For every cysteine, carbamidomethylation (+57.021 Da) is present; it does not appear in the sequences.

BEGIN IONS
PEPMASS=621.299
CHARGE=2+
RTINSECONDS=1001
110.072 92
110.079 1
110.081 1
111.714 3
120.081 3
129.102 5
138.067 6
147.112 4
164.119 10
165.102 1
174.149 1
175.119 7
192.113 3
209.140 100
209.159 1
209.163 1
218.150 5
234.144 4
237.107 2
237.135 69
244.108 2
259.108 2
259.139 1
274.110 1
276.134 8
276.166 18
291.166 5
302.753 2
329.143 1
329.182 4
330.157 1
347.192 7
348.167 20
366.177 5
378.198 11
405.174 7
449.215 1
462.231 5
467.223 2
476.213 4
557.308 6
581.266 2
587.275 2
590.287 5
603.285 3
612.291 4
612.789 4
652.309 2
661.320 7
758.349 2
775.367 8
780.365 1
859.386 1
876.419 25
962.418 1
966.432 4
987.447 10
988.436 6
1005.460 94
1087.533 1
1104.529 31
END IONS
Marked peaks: 175.119 (y1 +R); 276.166 (y2 +T); 462.231 (y4 +GE); 590.287 (y5 +Q); 661.320 (y6 +A); 775.367 (y7 +N); 876.419 (y8 +T); 1005.460 (y9 +E); 1104.529 (y10 +V); 237.135 (b2 +HV); 366.177 (b3 +E); 467.223 (b4 +T); 581.266 (b5 +N); 652.309 (b6 +A); 780.365 (b7 +Q); 966.432 (b9 +GE); 259.139 (y2-NH3); 758.349 (y7-NH3); 859.386 (y8-NH3); 987.447 (y9-H2O); 988.436 (y9-NH3); 348.167 (b3-H2O); 449.215 (b4-H2O); 209.140 (a2); 612.291 (parent-H2O 2+); 612.789 (parent-NH3 2+); 110.072 (Imm-H)
Possible identities:
* HVETNAQGETR - 0.99
Molecular formula: C49H80N18O20; Monoisotopic mass: 1240.5796 Da; Matched intensity: 81%; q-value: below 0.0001; Taxon: Drosophila melanogaster; Measured neutral mass: 1240.583 Da

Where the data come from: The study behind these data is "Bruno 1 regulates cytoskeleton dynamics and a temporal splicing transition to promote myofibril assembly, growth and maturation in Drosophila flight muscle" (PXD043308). The origin of the sample is Drosophila melanogaster. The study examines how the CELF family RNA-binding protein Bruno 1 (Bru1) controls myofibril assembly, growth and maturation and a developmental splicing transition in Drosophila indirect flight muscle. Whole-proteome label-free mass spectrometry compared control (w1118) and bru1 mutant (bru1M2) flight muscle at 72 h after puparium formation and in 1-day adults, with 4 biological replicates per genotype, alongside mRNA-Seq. Sample conditions: material: flight muscle. The enzyme used for digestion was trypsin. Spectra were recorded on Q Exactive HF using HCD fragmentation.